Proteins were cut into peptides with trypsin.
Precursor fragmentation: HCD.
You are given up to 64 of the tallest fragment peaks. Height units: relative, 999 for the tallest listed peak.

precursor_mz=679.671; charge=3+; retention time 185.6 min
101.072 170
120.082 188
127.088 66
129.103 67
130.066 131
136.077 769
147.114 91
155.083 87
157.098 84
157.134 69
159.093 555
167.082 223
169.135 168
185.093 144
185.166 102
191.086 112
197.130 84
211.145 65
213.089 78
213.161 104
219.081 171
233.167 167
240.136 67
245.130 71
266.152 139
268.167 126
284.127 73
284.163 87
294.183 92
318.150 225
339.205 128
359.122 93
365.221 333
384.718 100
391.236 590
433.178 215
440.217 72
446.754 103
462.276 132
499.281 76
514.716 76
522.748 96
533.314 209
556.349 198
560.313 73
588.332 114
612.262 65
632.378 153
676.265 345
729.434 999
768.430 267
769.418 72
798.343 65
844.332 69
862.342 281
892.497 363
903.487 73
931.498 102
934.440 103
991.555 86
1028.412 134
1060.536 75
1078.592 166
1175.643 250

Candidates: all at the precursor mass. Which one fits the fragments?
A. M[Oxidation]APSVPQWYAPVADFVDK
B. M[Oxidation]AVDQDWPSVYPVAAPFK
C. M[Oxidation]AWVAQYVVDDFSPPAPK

Best fit: B
In terms of matched b and y ions, the counts are 2 for A, 18 for B and 2 for C.

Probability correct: 99%
Peak identities:
  101.072 immonium Q
  120.082 immonium F
  129.103 y1-H2O
  136.077 immonium Y
  147.114 y1
  155.083 b2-CH4SO
  157.098 PS-CO internal
  159.093 immonium W
  167.082 PS-H2O internal
  169.135 PV-CO internal
  185.093 PS internal
  191.086 a2
  197.130 PV internal
  219.081 b2
  240.136 AAP internal
  245.130 PF internal
  266.152 PSV-H2O internal
  268.167 PVA internal
  284.163 PSV internal
  294.183 y2
  318.150 b3
  339.205 PVAA internal
  359.122 DQD internal
  365.221 y7 2+
  391.236 y3
  433.178 b4
  446.754 y8 2+
  462.276 y4
  533.314 y5
  588.332 y11 2+
  612.262 b6-CH4SO
  632.378 y6
  676.265 b6
  729.434 y7
  798.343 b7-CH4SO
  844.332 b7-H2O
  862.342 b7
  892.497 y8
  1028.412 b9-H2O
  1078.592 y10
  1175.643 y11